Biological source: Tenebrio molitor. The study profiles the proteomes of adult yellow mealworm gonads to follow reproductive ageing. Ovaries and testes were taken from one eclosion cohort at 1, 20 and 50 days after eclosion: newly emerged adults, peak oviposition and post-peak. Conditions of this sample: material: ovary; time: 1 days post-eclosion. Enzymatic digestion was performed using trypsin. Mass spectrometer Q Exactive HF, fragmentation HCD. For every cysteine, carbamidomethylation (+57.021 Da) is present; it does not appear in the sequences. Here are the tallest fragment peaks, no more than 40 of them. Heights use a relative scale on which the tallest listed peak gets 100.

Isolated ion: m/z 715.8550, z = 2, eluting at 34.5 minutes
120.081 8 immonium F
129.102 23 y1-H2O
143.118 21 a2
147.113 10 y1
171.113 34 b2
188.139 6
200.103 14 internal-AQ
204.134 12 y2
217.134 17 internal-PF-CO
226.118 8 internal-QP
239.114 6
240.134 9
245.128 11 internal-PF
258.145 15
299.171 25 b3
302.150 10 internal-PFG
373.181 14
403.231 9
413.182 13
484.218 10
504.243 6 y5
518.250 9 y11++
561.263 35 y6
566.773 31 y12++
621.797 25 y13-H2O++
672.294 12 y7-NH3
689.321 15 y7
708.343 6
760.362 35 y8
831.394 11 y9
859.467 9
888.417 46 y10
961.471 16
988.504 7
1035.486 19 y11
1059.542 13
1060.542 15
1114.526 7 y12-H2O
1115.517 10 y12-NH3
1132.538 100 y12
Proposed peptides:
- VAQPFGAAQGGNEGK (prob. 99%)
Chemical formula: C61H95N19O21
Theoretical neutral mass: 1429.6950 Da
Matched intensity: 79%
Protein: Elongation factor 1-gamma (GEV33_012805, A0A8J6H906)
Species: Tenebrio molitor
Observed mass: 1429.695 Da